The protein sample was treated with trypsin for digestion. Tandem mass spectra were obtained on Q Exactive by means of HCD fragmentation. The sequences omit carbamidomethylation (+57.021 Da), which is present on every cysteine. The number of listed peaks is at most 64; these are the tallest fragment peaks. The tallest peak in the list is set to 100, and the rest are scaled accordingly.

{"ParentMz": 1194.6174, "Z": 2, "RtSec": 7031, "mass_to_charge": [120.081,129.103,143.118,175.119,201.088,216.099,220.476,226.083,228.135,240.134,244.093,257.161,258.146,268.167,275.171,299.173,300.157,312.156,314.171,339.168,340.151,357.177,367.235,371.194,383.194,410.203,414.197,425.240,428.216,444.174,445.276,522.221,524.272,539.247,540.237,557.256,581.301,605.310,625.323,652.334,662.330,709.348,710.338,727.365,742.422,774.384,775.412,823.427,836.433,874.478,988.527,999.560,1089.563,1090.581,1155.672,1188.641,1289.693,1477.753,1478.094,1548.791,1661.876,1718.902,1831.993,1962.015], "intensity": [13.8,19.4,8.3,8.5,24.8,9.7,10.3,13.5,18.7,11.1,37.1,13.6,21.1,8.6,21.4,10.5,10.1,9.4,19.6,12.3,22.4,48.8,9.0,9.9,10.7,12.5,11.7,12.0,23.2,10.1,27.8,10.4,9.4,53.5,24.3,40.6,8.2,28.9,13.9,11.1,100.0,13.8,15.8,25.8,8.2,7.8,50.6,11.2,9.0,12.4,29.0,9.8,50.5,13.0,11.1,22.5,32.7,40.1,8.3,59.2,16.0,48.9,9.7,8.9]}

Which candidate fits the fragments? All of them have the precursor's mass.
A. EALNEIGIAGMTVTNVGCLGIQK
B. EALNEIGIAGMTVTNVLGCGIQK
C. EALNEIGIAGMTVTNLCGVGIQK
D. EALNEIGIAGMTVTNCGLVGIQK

(B)

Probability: 99%
Fragment matches: 662.330 y6; 1548.791 y15; 539.247 b5-H2O; 775.412 y7; 1089.563 y10; 1718.902 y17; 357.177 int(LNE); 557.256 b5; 1477.753 y14; 244.093 int(NE); 1289.693 y12; 988.527 y9; 605.310 y5; 445.276 y4; 727.365 b7; 201.088 b2; 540.237 b5-NH3; 428.216 b4; 1188.641 y11; 275.171 y2; 258.146 y2-NH3; 314.171 b3; 129.103 y1-H2O; 228.135 int(LN); 1661.876 y16; 710.338 b7-NH3; 709.348 b7-H2O; 257.161 y2-H2O; 226.083 int(NE-H2O); 410.203 b4-H2O; 874.478 y8; 339.168 int(LNE-H2O); 414.197 int(NEIG); 823.427 b8-NH3; 652.334 b6-H2O; 299.173 int(ALN); 300.157 int(EIG); 216.099 int(TN); 1831.993 y18